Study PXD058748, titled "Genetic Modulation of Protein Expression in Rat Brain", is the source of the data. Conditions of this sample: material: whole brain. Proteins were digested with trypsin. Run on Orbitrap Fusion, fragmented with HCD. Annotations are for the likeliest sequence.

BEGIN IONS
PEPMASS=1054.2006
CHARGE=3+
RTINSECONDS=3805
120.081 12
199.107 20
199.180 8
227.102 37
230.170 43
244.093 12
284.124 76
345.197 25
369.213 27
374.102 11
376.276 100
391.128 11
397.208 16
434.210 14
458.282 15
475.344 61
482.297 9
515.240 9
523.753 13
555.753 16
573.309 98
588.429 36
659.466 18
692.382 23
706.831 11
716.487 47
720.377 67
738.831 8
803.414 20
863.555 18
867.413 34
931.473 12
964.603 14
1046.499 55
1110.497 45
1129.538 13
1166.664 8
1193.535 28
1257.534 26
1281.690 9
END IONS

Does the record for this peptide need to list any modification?
Yes, as follows: a TMT 6/10/11-plex tag on the N-terminus, oxidation on M5, oxidation on M8 and a TMT 6/10/11-plex tag on K24.

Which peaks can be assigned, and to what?
376.276 = y1 +K[TMT6plex]; 475.344 = y2 +V; 588.429 = y3 +L; 659.466 = y4 +A; 716.487 = y5 +G; 863.555 = y6 +F; 964.603 = y7 +T; 1166.664 = y9 +SD; 1281.690 = y10 +D; 345.197 = b1 +[TMT6plex]-D; 458.282 = b2 +L; 573.309 = b3 +D; 720.377 = b4 +F; 867.413 = b5 +M[Oxidation]; 1110.497 = b7 +QD; 1257.534 = b8 +M[Oxidation]; 803.414 = b5-CH4SO; 931.473 = b6-CH4SO; 1046.499 = b7-CH4SO; 1193.535 = b8-CH4SO; 692.382 = a4; 199.107 = internal PE-CO; 227.102 = internal PE; 244.093 = internal QD; 284.124 = internal PEG; 391.128 = internal M[Oxidation]QD; 397.208 = internal PEGL; 120.081 = F immonium; 230.170 = cleaved tag

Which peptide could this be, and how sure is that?
[TMT6plex]-DLDFM[Oxidation]QDM[Oxidation]PEGLLLDSDTFGALVK[TMT6plex]
Confidence: almost certain

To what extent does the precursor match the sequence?
By calculation the m/z is 1054.1993, which means an error of +1.2 ppm.